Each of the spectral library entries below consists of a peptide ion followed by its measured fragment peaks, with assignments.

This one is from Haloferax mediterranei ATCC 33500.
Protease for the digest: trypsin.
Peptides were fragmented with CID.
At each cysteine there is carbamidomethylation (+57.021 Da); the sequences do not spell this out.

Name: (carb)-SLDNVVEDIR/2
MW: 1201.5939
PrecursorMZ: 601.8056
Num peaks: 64
72.079 11 immonium V
86.095 80 immonium L/I
88.038 6 immonium D
103.050 15 a1
104.050 6
129.064 6
131.043 14 b1
170.925 6
173.130 28
174.127 6
175.117 10 y1
201.123 14 LD-CO internal
202.080 12 DN-CO internal
225.127 6
226.119 24 b2-H2O
227.103 8
229.116 18 LD internal
230.075 14 DN internal
244.131 16 b2
272.162 6
288.203 29 y2
289.202 12
316.152 7
343.158 10 LDN internal
359.153 10 b3
363.132 5
371.162 5
385.202 6
403.229 9 y3
407.200 5
412.180 6
422.728 6 y7 2+
430.231 9
442.233 5
456.172 9 b4-NH3
473.200 16 b4
484.237 8
509.245 9
511.247 5
512.233 10
513.792 6
527.244 5
528.266 6 y9-NH3 2+
529.265 8
532.272 48 y4
536.777 9 y9 2+
562.246 6
569.190 5
571.797 5
572.267 29 b5
573.262 8
575.764 6
580.523 15
583.162 7
587.657 5
593.285 9 parent-NH3 2+
631.342 100 y5
641.314 8
672.345 6
730.411 12 y6
761.851 5
844.447 14 y7
845.435 9
959.477 26 y8
P(correct): 0.85

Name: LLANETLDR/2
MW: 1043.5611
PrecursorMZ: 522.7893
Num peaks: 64
60.054 5
70.065 7
73.084 4
74.058 6
75.055 4
84.082 4
86.095 73 immonium L/I
87.100 5 immonium L/I 13C
94.063 4
101.071 6
102.071 5
157.057 7
175.119 13 y1
185.053 8
199.180 100 a2
201.122 6
214.153 4
227.175 80 b2
250.167 5
297.121 6
298.089 10
300.151 4
351.166 6
357.169 5
361.181 6
385.219 6 y3-H2O
387.209 5
403.238 6 y3
404.684 7
408.195 6
425.850 7
434.054 4
436.106 6
444.088 4
454.848 4
458.871 5
460.255 6
470.228 6
476.450 12
486.108 13
490.846 4
492.669 4
494.373 6
497.286 4
499.148 8
504.281 11 y4
504.763 4
505.256 5
513.275 40
514.766 4
518.541 5
532.276 7
560.728 4
567.272 10
608.260 6
615.243 8
632.259 5
633.322 10 y5
635.808 6
747.360 13 y6
802.397 5
818.402 71 y7
931.469 6 y8
942.436 7
P(correct): 0.99

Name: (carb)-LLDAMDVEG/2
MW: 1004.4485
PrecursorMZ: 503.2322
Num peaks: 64
70.065 25
72.080 70 immonium V
73.082 13 immonium V 13C
76.039 24 y1
84.044 43 immonium E-H2O
86.096 66 immonium L/I
88.039 12 immonium D
102.055 100 immonium E
104.053 17 immonium M
129.101 62 a1
130.046 14
133.083 17
157.097 67 b1
159.074 6
161.091 9
169.092 9
175.088 13
187.069 46 y2-H2O
187.103 14
205.077 11 y2
226.112 14
247.109 13
270.178 10 b2
276.841 15
304.141 11
317.108 11
345.211 12
353.211 7
355.188 6
376.175 12
384.599 17
385.204 14 b3
401.209 6
423.283 13
433.142 10
437.137 9
438.773 10
454.897 12
456.245 46 b4
457.191 9
465.552 14
474.440 17
488.222 15
501.189 15
528.272 6
532.208 11 y5-H2O
533.232 7
536.661 7
546.218 7
547.217 7
560.315 8
564.252 10
588.281 6
592.787 17
609.236 10
609.791 8
618.901 15
622.759 12
642.298 10
645.287 7
659.302 16
661.254 10
663.279 17
712.377 6
P(correct): 0.90

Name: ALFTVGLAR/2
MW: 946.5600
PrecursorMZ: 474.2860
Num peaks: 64
59.048 8
60.045 15
72.080 22 immonium V
81.019 11
86.096 50 immonium L/I
87.041 5
99.987 16
157.081 15
157.132 51 a2
163.076 7
171.105 16
175.118 20 y1
183.148 24
185.105 12
185.130 100 b2
206.996 6
219.090 6
226.107 7
229.130 9 y2-NH3
231.111 8
249.115 36
250.127 10
261.159 8 LF internal
264.976 16
287.172 17
307.211 11
324.165 11
340.176 18
344.850 15
346.180 9
382.220 31 y7 2+
383.203 33
390.792 16
400.292 16
402.216 12
403.255 11
409.750 28
416.257 39 y4
417.246 15
421.677 10
432.814 13
435.904 17
447.549 10
452.645 18
465.277 45 parent-H2O 2+
465.714 8
514.301 11 b5-H2O
515.335 56 y5
532.311 16 b5
543.302 11
550.135 27
551.582 30
558.690 33
583.715 17
604.339 10
616.369 52 y6
652.686 20
674.746 24
745.440 12 y7-H2O
746.430 7 y7-NH3
762.377 36
762.498 8
763.442 80 y7
783.353 5
P(correct): 0.98